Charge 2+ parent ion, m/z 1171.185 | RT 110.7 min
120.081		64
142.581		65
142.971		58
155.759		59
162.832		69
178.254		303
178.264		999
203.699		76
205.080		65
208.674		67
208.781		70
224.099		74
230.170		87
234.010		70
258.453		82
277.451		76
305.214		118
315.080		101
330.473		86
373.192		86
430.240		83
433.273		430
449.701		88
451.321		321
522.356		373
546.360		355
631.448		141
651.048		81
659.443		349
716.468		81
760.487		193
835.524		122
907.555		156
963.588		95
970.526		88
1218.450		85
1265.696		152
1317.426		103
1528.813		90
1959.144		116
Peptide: [TMTpro]-QLITFTQELQDVVAK[TMTpro] (very strong, 99%)
Modified residues: a TMTpro tag on the N-terminus and a TMTpro tag on K15 | Chemical formula: C94[13C]14H179N21[15N]4O31 | Theoretical neutral mass: 2340.3550 Da | Intensity explained: 46% | Protein: Titin (Ttn, A2ASS6) | Residues: 2178-2192 | Precursor neutral mass: 2340.355 Da | Order not fixed by the main ion series: T6-E8, D11-V13
Ion assignments:
433.273: b1
522.356: y2
546.360: b2
659.443: b3
451.321: y1
760.487: b4
907.555: b5
1265.696: b8
631.448: a3
835.524: y5
305.214: cleaved tag
963.588: y6
120.081: imm F

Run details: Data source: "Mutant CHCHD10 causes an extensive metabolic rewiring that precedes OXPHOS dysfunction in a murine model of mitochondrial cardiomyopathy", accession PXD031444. Organism(s): Mus musculus. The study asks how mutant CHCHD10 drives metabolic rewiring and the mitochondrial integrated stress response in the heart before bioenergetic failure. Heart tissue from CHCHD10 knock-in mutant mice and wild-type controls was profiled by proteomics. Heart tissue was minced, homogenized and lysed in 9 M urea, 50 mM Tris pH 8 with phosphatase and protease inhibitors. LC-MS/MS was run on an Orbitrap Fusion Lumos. Sample conditions: material: heart. Digestion of the proteins employed trypsin. Measured on Orbitrap Fusion Lumos (HCD).